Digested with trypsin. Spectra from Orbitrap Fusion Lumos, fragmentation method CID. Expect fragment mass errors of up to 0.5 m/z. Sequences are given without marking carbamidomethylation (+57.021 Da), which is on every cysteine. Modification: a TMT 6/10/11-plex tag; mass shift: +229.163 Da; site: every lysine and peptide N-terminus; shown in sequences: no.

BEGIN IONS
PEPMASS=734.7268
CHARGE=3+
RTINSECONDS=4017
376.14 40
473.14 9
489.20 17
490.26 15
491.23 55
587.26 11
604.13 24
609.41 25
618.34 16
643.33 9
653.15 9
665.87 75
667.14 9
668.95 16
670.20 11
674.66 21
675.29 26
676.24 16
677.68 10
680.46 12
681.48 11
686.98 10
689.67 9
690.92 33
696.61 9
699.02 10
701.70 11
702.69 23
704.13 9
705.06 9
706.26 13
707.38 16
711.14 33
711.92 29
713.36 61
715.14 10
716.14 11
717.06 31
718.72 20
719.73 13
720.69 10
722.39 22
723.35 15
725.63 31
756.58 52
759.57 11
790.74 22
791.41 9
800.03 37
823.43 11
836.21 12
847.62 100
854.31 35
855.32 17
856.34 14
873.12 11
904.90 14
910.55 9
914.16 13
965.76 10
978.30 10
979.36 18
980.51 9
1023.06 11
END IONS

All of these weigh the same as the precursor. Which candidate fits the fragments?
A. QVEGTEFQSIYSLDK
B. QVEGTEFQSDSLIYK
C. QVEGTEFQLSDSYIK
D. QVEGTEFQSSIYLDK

A, QVEGTEFQSIYSLDK.

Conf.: 99%
Peak identities:
376.14  y1
473.14  y2-H2O
491.23  y2
587.26  y3-NH3
604.13  y3
618.34  b9²⁺
643.33  b4
674.66  b10²⁺
756.58  b11²⁺
800.03  b12²⁺
847.62  b13-H2O²⁺
854.31  y5